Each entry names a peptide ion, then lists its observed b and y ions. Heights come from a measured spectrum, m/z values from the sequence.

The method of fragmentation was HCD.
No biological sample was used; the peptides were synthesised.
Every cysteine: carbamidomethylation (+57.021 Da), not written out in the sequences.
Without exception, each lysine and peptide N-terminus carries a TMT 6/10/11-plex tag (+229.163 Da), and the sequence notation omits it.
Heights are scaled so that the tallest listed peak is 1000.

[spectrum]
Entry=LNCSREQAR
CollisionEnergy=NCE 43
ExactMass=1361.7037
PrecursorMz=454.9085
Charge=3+
|mz|relative abundance|Annotation|
|---|---|---|
|175.119|1000|y1|
|246.156|160|y2|
|343.254|410|b1|
|373.699|70|y6 2+|
|374.215|260|y3|
|430.734|140|b5 2+|
|457.297|560|b2|
|495.255|110|b6 2+|
|503.257|290|y4|
|510.736|180|y8 2+|
|559.285|130|b7 2+|
|594.803|70|b8 2+|
|617.328|140|b3|
|704.360|110|b4|

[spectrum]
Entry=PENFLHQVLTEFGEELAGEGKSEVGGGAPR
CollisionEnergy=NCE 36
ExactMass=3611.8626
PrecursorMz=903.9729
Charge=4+
|mz|relative abundance|Annotation|
|---|---|---|
|175.119|70|y1|
|272.172|50|y2|
|456.266|30|b2|
|484.264|380|b6 2+|
|514.273|60|y6|
|548.293|1000|b7 2+|
|570.308|80|b3|
|597.827|530|b8 2+|
|613.342|60|y7|
|622.351|120|y11 2+|
|654.369|180|b9 2+|
|686.873|20|y12 2+|
|704.893|50|b10 2+|
|715.383|140|y13 2+|
|717.377|230|b4|
|742.384|20|y8|
|750.902|130|y14 2+|
|769.414|80|b11 2+|
|807.444|160|y15 2+|
|829.416|70|y9|
|830.461|550|b5|
|871.965|160|y16 2+|
|935.980|30|b14 2+|
|936.487|120|y17 2+|
|964.997|350|y18 2+|
|967.520|190|b6|
|1000.502|70|b15 2+|
|1038.532|350|y19 2+|
|1095.578|40|b7|
|1103.053|230|y20 2+|
|1153.577|470|y21 2+|
|1210.119|290|y22 2+|
|1243.696|80|y11|
|1259.653|200|y23 2+|
|1323.682|60|y24 2+|
|1429.760|50|y13|
|1500.797|40|y14|

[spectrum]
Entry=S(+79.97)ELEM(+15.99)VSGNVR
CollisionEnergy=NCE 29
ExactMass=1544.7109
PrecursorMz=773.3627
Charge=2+
|mz|relative abundance|Annotation|
|---|---|---|
|175.119|1000|y1|
|274.187|200|y2|
|388.230|90|y3|
|397.169|900|b1|
|445.252|380|y4|
|526.211|270|b2|
|532.284|600|y5|
|631.352|370|y6|
|639.295|450|b3|
|768.338|700|b4|
|778.388|300|y7|
|907.430|170|y8|
|915.373|130|b5|
|1014.442|140|b6|
|1020.514|230|y9|
|1149.557|230|y10|

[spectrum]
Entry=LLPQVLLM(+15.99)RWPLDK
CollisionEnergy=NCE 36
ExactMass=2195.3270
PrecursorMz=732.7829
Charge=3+
|mz|relative abundance|Annotation|
|---|---|---|
|343.254|824|b1|
|351.223|94|y4 2+|
|376.276|894|y1|
|444.263|47|y5 2+|
|456.338|1000|b2|
|491.303|153|y2|
|522.314|82|y6 2+|
|604.387|71|y3|
|655.415|106|b9 2+|
|681.450|200|b4|
|701.440|694|y4|
|708.915|24|y9 2+|
|748.455|35|b10 2+|
|780.518|259|b5|
|796.981|12|b11 2+|
|853.523|24|b12 2+|
|871.005|353|y12 2+|
|887.519|353|y5|
|893.602|224|b6|
|911.037|177|b13 2+|
|927.547|94|y13 2+|
|1006.686|129|b7|
|1303.739|24|y8|
|1821.066|24|b13|

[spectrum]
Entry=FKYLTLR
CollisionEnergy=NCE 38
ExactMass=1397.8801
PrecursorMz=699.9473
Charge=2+
|mz|relative abundance|Annotation|
|---|---|---|
|175.119|1000|y1|
|288.203|120|y2|
|377.239|170|b1|
|389.251|70|y3|
|502.335|90|y4|
|505.826|320|b4 2+|
|511.832|50|y6 2+|
|556.349|520|b5 2+|
|612.891|270|b6 2+|
|665.398|90|y5|
|734.497|140|b2|
|897.560|140|b3|
|1010.644|120|b4|
|1022.656|80|y6|
|1111.692|150|b5|

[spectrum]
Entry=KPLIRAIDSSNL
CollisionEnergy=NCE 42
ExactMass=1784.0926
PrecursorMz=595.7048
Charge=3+
|mz|relative abundance|Annotation|
|---|---|---|
|132.102|513|y1|
|246.145|105|y2|
|294.218|961|b1 2+|
|342.744|79|b2 2+|
|399.286|579|b3 2+|
|455.828|395|b4 2+|
|533.879|276|b5 2+|
|569.397|158|b6 2+|
|587.428|605|b1|
|625.939|92|b7 2+|
|683.453|1000|b8 2+|
|726.969|184|b9 2+|
|770.485|132|b10 2+|
|797.565|39|b3|
|827.506|105|b11 2+|
|910.649|39|b4|
|1198.679|171|y11|

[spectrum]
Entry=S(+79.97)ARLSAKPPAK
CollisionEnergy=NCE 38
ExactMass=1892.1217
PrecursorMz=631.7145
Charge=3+
|mz|relative abundance|Annotation|
|---|---|---|
|272.686|50|y3 2+|
|312.657|20|b3 2+|
|321.213|170|y4 2+|
|376.276|310|y1|
|397.169|80|b1|
|447.313|50|y2|
|499.842|100|y5 2+|
|535.360|70|y6 2+|
|544.366|280|y3|
|578.876|310|y7 2+|
|626.863|110|b7 2+|
|635.418|210|y8 2+|
|641.418|1000|y4|
|713.469|20|y9 2+|
|748.987|120|y10 2+|

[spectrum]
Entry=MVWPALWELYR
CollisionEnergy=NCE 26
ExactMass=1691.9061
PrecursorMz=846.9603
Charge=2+
|mz|relative abundance|Annotation|
|---|---|---|
|175.119|220|y1|
|338.182|30|y2|
|361.211|570|b1|
|451.266|220|y3|
|460.279|920|b2|
|580.309|30|y4|
|646.358|810|b3|
|766.388|70|y5|
|814.448|160|b5|
|879.472|40|y6|
|927.532|230|b6|
|950.509|60|y7|
|1047.562|1000|y8|
|1113.612|100|b7|
|1233.641|720|y9|
|1242.654|250|b8|
|1332.710|510|y10|
|1355.738|110|b9|
|1518.802|80|b10|

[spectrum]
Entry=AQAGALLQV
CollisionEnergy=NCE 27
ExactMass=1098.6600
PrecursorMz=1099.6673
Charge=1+
|mz|relative abundance|Annotation|
|---|---|---|
|246.145|20|y2|
|301.207|80|b1|
|359.229|10|y3|
|429.266|260|b2|
|472.313|60|y4|
|500.303|310|b3|
|557.324|170|b4|
|600.372|80|y6|
|628.362|550|b5|
|671.409|20|y7|
|741.446|920|b6|
|799.467|60|y8|
|854.530|1000|b7|
|982.588|670|b8|

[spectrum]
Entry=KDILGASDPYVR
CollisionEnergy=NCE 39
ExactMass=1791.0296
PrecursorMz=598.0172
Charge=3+
|mz|relative abundance|Annotation|
|---|---|---|
|175.119|190|y1|
|274.187|20|y2|
|294.218|20|b1 2+|
|351.731|700|b2 2+|
|408.273|150|b3 2+|
|464.815|110|b4 2+|
|493.326|120|b5 2+|
|528.845|80|b6 2+|
|534.303|1000|y4|
|572.361|50|b7 2+|
|629.874|600|b8 2+|
|678.400|20|b9 2+|
|702.455|30|b2|
|759.932|10|b10 2+|
|864.421|40|y8|
|977.505|30|y9|
|1090.589|20|y10|

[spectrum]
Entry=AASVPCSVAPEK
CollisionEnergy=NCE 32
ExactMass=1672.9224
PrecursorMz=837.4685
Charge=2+
|mz|relative abundance|Annotation|
|---|---|---|
|301.207|180|b1|
|372.244|220|b2|
|376.276|250|y1|
|459.276|680|b3|
|505.318|20|y2|
|558.345|1000|b4|
|558.800|50|y8 2+|
|602.371|820|y3|
|655.398|20|b5|
|673.408|330|y4|
|772.477|60|y5|
|815.428|40|b6|
|859.509|70|y6|
|902.460|60|b7|
|1001.529|100|b8|
|1019.539|30|y7|
|1072.566|150|b9|
|1116.592|660|y8|
|1215.661|30|y9|
|1298.661|20|b11|
|1302.693|40|y10|
|1373.730|40|y11|

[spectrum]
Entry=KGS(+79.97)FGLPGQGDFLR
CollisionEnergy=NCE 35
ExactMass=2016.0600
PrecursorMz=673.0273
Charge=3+
|mz|relative abundance|Annotation|
|---|---|---|
|175.119|530|y1|
|288.203|40|y2|
|294.218|70|b1 2+|
|322.728|160|b2 2+|
|406.228|90|b3 2+|
|435.271|830|y3|
|445.230|440|y8 2+|
|479.762|20|b4 2+|
|508.273|330|b5 2+|
|564.815|560|b6 2+|
|587.428|50|b1|
|607.320|120|y5|
|641.852|30|b8 2+|
|644.450|20|b2|
|735.378|80|y6|
|791.905|100|b11 2+|
|792.400|300|y7|
|865.439|20|b12 2+|
|889.453|1000|y8|
|1059.558|80|y10|
|1128.622|30|b6|
|1206.627|80|y11|